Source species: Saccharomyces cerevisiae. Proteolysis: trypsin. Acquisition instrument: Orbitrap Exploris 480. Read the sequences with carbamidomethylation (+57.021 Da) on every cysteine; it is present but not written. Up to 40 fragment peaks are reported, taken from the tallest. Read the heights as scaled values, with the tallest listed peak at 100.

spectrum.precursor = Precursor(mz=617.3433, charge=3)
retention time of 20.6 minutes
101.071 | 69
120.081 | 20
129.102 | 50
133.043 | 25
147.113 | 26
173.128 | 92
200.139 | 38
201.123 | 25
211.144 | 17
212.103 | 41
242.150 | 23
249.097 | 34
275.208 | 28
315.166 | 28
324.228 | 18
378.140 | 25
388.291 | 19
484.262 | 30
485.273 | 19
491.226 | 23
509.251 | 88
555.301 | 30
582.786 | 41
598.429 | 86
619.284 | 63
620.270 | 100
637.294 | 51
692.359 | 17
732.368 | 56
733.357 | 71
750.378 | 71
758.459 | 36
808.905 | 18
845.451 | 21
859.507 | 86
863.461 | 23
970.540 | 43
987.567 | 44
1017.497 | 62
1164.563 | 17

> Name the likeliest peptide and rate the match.
QHELEILQTCPLLKK (confidence 0.99)

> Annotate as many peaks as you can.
[(147.113, "y_1+"), (275.208, "y_2+"), (388.291, "y_3+"), (598.429, "y_5+"), (758.459, "y_6+"), (859.507, "y_7+"), (987.567, "y_8+"), (637.294, "b_5+"), (750.378, "b_6+"), (863.461, "b_7+"), (129.102, "y_1-H2O+"), (970.540, "y_8-NH3+"), (249.097, "b_2-NH3+"), (378.140, "b_3-NH3+"), (491.226, "b_4-NH3+"), (619.284, "b_5-H2O+"), (620.270, "b_5-NH3+"), (732.368, "b_6-H2O+"), (733.357, "b_6-NH3+"), (845.451, "b_7-H2O+"), (101.071, "a_1+"), (211.144, "internal-PL"), (242.150, "internal-LQ"), (324.228, "internal-PLL"), (484.262, "internal-CPLL"), (133.043, "imm C(cam)")]

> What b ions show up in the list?
b5, b6 and b7.

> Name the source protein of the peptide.
Protein DIA2 (DIA2, Q08496), residues 355 to 369.

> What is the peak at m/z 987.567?
The peak at m/z 987.567 is the ion y_8+, which here means the last 8 residues (QTCPLLKK), charge 1+.

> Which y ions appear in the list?
y1, y2, y3, y5, y6, y7 and y8.